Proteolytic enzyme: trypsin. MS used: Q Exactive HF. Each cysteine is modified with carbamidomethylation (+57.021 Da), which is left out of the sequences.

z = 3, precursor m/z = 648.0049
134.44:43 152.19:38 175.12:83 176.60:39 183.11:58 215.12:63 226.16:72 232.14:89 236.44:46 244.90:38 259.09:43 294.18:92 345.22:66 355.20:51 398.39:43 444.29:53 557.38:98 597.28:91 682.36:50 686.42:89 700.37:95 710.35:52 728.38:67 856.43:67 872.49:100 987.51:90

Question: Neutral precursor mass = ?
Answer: Applying (m/z − 1.00728) × 3 yields 1940.993 Da.

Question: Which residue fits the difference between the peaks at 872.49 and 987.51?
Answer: A residue mass of 115.03, that of aspartate (D), matches the observed gap of 115.02.

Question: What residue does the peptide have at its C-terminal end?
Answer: Arginine, i.e. R.

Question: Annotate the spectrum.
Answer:
* 175.12 = y1
* 215.12 = y2-NH3
* 232.14 = y2
* 259.09 = int. EE
* 345.22 = y3
* 444.29 = y4
* 557.38 = y5
* 597.28 = b6-H2O
* 686.42 = y6
* 856.43 = b8
* 872.49 = y8
* 987.51 = y9

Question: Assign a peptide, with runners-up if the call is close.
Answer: EGQRGSIQVDGEELVIGR (prob. 99%)

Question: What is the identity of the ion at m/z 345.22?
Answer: m/z 345.22 is labelled y3, which refers to the last 3 residues (IGR), charge 1+.

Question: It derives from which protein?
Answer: Heparan sulfate proteoglycan 2 (Hspg2, F1LTJ5, Rattus norvegicus), residues 4318 to 4335 (not unique: other genes encoding it, 1).